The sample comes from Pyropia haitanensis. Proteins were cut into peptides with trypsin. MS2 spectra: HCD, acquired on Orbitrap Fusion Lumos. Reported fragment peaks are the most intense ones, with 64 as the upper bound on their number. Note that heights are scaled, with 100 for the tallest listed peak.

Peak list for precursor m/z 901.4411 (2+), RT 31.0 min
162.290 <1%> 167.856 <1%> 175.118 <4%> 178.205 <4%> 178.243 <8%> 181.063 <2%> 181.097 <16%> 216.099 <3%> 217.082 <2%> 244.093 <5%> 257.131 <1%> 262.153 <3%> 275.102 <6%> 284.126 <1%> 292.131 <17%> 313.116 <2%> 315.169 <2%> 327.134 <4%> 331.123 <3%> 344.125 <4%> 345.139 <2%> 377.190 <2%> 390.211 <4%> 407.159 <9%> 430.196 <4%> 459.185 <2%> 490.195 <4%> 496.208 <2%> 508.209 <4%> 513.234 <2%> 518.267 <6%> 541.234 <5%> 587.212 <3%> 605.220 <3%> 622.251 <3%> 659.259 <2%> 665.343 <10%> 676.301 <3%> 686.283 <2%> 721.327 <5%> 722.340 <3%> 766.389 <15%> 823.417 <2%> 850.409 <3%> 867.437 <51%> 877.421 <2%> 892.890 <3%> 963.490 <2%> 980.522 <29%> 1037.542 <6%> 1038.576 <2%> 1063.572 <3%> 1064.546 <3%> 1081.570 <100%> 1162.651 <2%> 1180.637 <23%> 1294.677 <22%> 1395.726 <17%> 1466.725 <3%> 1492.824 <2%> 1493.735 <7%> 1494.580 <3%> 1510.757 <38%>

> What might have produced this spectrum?
1) YQDTNVTITTFQQSR (confidence 99%)

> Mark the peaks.
y1 at 175.118, y2 at 262.153, y3 at 390.211, y4 at 518.267, y5 at 665.343, y6 at 766.389, y7 at 867.437, y8 at 980.522, y9 at 1081.570, y10 at 1180.637, y11 at 1294.677, y12 at 1395.726, y13 at 1510.757, b2 at 292.131, b3 at 407.159, b4 at 508.209, b5 at 622.251, b6 at 721.327, y7-17 at 850.409, y8-17 at 963.490, y9-17 at 1064.546, y13-17 at 1493.735, b2-17 at 275.102, b4-18 at 490.195, b5-17 at 605.220, int TN at 216.099, int DT at 217.082, int QD at 244.093, int TNV at 315.169, int DTNV at 430.196, int QDTN at 459.185

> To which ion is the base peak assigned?
It is y9 at m/z 1081.570: the last 9 residues (TITTFQQSR), charge 1+.

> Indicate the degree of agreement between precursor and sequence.
The mass error is +1.9 ppm, as the calculated m/z is 901.4394.